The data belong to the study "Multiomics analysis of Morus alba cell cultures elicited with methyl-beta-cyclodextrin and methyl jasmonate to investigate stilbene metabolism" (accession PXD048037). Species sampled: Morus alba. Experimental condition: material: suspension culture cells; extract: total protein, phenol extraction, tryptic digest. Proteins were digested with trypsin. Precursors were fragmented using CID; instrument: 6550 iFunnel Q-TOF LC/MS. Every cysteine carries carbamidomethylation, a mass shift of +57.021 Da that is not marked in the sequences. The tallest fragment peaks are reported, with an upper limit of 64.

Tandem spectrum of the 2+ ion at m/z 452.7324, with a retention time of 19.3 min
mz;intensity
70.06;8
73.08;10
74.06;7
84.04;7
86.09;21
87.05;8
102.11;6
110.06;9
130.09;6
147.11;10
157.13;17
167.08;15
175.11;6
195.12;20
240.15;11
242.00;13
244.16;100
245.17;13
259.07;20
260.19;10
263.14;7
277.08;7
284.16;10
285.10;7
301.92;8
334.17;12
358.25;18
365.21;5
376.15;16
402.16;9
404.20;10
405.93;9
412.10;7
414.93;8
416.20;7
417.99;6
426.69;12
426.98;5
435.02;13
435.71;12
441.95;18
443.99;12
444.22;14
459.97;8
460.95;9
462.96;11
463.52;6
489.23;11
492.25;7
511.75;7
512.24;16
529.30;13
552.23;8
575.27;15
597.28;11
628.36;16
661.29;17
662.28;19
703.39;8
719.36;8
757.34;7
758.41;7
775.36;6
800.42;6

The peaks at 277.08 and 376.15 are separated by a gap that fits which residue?
The difference is 99.07, which corresponds to valine (V), residue mass 99.07.

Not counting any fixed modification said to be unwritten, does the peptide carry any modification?
Yep: oxidation on M1.

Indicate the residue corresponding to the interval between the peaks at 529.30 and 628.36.
The gap amounts to 99.06; the matching residue is valine (V) at residue mass 99.07.

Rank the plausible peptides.
M(+15.99)EVIGDPK - highly likely

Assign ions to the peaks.
147.11 -> y1; 244.16 -> y2; 529.30 -> y5; 628.36 -> y6; 277.08 -> b2; 376.15 -> b3; 489.23 -> b4; 661.29 -> b6; 130.09 -> y1-NH3; 259.07 -> b2-H2O; 84.04 -> imm. E-H2O; 86.09 -> imm. L/I